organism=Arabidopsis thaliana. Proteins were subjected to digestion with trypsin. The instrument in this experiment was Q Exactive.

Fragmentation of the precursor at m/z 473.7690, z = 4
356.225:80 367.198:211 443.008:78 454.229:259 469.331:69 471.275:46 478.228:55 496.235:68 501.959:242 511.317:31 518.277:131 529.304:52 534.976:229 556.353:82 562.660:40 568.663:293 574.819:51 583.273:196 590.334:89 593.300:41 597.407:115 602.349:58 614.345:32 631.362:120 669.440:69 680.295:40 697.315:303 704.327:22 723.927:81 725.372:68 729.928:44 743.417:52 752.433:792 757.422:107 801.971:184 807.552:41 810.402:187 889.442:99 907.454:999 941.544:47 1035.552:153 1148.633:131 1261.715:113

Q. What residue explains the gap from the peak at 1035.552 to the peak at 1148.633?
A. The residue matching the gap of 113.081 is leucine or isoleucine (L/I), residue mass 113.084.

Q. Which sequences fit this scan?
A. STTVGK[Carbamidomethyl]LLKPLNSEYGK
Reliability: highly likely

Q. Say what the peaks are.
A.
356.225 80 ?
367.198 211 y3
443.008 78 ?
454.229 259 y8++
469.331 69 ?
471.275 46 ?
478.228 55 y4-H2O
496.235 68 ?
501.959 242 y13+++
511.317 31 ?
518.277 131 y9++
529.304 52 ?
534.976 229 y14+++
556.353 82 ?
562.660 40 ?
568.663 293 y15+++
574.819 51 y10++
583.273 196 y5
590.334 89 ?
593.300 41 ?
597.407 115 ?
602.349 58 y16+++
614.345 32 ?
631.362 120 y11++
669.440 69 ?
680.295 40 y6-NH3
697.315 303 y6
704.327 22 internal PLNSEY
723.927 81 y12++
725.372 68 ?
729.928 44 ?
743.417 52 y13-H2O++
752.433 792 y13++
757.422 107 ?
801.971 184 y14++
807.552 41 ?
810.402 187 y7
889.442 99 y8-H2O
907.454 999 y8
941.544 47 ?
1035.552 153 y9
1148.633 131 y10
1261.715 113 y11

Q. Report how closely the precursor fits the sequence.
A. From the calculated m/z, 473.7676, an error of +2.9 ppm follows.